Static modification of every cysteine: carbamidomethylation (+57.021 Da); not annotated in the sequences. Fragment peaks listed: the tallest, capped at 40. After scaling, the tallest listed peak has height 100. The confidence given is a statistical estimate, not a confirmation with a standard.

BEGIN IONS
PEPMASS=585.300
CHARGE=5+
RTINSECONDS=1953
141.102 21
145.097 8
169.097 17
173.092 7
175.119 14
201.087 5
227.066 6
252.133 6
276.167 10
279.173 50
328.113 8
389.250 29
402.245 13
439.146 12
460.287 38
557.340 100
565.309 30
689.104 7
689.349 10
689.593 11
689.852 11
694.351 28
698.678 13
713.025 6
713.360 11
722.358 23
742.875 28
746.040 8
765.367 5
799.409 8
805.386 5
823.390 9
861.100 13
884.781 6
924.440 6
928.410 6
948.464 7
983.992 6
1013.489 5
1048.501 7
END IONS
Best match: APTASQERPKEELGAGREEGAAEPALTR picked at isotope +1, very likely
Matched intensity: 70%
From protein: Melanoma-associated antigen F1 (MAGEF1, Q9HAY2)
Location: 29-56
Neutral mass: 2921.464 Da (M+1 peak)
Order taken from the database: A1-P2, S5-R8, P9-L13, G14-G20
Fragment ions: y1+ 175.119; y2+ 276.167; y3+ 389.250; y4+ 460.287; y5+ 557.340; y5++ 279.173; y15++ 742.875; y20+++ 694.351; y24+++ 861.100; y25+++ 884.781; b2+ 169.097; b20+++ 698.678; b21+++ 722.358; b22+++ 746.040; y19-NH3++ 983.992; b3-H2O+ 252.133; a2+ 141.102; internal TA-CO 145.097; internal TA 173.092; internal AE 201.087

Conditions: Sampled organism(s): Homo sapiens. Proteolytic enzyme: trypsin. Ions fragmented via HCD.